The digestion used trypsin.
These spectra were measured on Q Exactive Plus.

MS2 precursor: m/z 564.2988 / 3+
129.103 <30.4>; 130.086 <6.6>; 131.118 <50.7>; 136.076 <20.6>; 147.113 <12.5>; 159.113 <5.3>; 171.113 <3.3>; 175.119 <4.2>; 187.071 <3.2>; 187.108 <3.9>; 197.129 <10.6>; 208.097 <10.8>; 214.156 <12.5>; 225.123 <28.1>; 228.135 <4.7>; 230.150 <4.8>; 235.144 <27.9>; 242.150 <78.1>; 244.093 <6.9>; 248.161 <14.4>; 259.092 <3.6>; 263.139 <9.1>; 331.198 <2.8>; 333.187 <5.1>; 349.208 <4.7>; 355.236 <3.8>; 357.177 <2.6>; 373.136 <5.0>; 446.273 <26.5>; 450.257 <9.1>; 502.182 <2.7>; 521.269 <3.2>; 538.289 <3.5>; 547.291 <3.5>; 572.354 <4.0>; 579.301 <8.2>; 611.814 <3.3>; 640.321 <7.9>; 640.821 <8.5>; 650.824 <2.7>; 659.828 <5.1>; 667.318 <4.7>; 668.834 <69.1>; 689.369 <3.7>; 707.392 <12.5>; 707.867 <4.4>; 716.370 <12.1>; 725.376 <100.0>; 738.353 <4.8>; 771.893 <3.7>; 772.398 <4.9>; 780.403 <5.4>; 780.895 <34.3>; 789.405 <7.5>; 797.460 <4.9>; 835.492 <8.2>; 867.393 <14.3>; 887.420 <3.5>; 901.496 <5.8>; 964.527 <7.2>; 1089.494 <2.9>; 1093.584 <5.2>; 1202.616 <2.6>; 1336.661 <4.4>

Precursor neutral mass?
In daltons, 1689.875, from (m/z − 1.00728) × 3.

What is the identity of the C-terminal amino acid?
Lysine (K)

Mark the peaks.
y1 +K (147.113), y2 +T (248.161), y3 +T (349.208), y4 +T (450.257), y5 +E (579.301), y6 +K (707.392), y7 +K (835.492), y8 +E (964.527), y9 +E (1093.584), y9^2 (547.291), y10^2 +E (611.814), y11^2 +G (640.321), y12 +G (1336.661), y12^2 (668.834), y13^2 +I (725.376), y14^2 +Q (789.405), b2 +LQ (242.150), b3 +I (355.236), y1-H2O (129.103), y1-NH3 (130.086), y2-H2O (230.150), y3-H2O (331.198), y9-H2O^2 (538.289), y12-H2O^2 (659.828), y13-H2O^2 (716.370), y14-H2O^2 (780.403), y14-NH3^2 (780.895), b2-NH3 (225.123), a2 (214.156), int(IG) (171.113), int(GE) (187.071), int(IGG) (228.135), int(GGE) (244.093), int(EE) (259.092), int(IGGE) (357.177), int(GGEE) (373.136), y11^2 M+1 (640.821)

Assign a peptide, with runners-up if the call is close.
LQIGGEEEKKETTTK
Match probability: 0.99

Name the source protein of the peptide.
Low-temperature-induced 78 kDa protein (RD29A, Q06738), residues 600 to 614 (other genes whose proteins hold it: 2).

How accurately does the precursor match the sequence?
The error is -2.3 ppm relative to the theoretical m/z of 564.3001.

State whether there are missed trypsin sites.
Missed cleavage count: 2; located after K9 and K10.